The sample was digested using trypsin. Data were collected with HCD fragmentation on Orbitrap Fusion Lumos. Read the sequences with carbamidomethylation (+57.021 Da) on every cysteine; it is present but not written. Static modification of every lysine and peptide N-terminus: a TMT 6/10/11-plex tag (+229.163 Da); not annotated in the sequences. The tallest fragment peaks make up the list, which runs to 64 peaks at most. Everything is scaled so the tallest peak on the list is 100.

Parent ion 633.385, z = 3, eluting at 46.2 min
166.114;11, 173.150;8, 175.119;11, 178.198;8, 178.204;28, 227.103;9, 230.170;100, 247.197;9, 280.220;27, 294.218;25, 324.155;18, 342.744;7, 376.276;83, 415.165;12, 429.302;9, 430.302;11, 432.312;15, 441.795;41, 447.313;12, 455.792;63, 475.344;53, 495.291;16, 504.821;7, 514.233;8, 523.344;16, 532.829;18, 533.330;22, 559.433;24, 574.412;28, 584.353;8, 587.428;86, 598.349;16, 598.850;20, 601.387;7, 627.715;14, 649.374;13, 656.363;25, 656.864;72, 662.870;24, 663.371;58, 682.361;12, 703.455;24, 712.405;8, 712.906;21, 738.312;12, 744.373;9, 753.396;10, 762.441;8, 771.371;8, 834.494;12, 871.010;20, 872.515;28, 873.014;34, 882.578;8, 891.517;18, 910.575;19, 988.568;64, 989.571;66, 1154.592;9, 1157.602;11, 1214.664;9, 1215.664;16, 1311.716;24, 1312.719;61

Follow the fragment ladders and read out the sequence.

The precursor sits at m/z 633.385 with charge 3+, so the neutral mass is 1897.133 Da.

y series (read from the C-terminus; start 19.018, water plus a proton):
y1 376.276: +357.258 = K(+229.16)
y2 475.344: +99.068 = V
y3 574.412: +99.068 = V
y4 703.455: +129.043 = E
y5 834.494: +131.039 = M
y6 891.517: +57.023 = G
y7 988.568: +97.051 = P
y9 1214.664: +226.096 = a mass that would fit E + P
y10 1311.716: +97.052 = P
Going from the last y ion to the whole peptide (MH+): 586.42 = K(+229.16) with the terminal +229.16

The b ladder begins at 1.007 (a proton) and is read from the N-terminus:
b1 587.428: +586.421 = K(+229.16) with the terminal +229.16
b? 910.575: +323.147 = a mass that would fit H + W

Result: KP<gap 226.096>PGMEVVK, incomplete where a mass is shown.

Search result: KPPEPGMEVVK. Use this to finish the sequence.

PE accounts for the 226.096 gap (calc. 226.095).
Whole peptide: calculated 1897.132 Da, measured 1897.133.

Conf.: secure, 99%
Explained peaks: 376.276 = y(1), 475.344 = y(2), 574.412 = y(3), 703.455 = y(4), 834.494 = y(5), 891.517 = y(6), 988.568 = y(7), 1214.664 = y(9), 1311.716 = y(10), 656.363 = y(10)^2+, 587.428 = b(1), 294.218 = b(1)^2+, 342.744 = b(2)^2+, 910.575 = b(4), 455.792 = b(4)^2+, 532.829 = b(6)^2+, 598.349 = b(7)^2+, 662.870 = b(8)^2+, 712.405 = b(9)^2+, 559.433 = a(1), 882.578 = a(4), 627.715 = precursor-NH3^3+, 227.103 = internal-PE, 324.155 = internal-PPE, 415.165 = internal-EPGM, 514.233 = internal-PGMEV, 230.170 = tag ion, 533.330 = b(6)^2+ isotope, 598.850 = b(7)^2+ isotope, 989.571 = y(7) isotope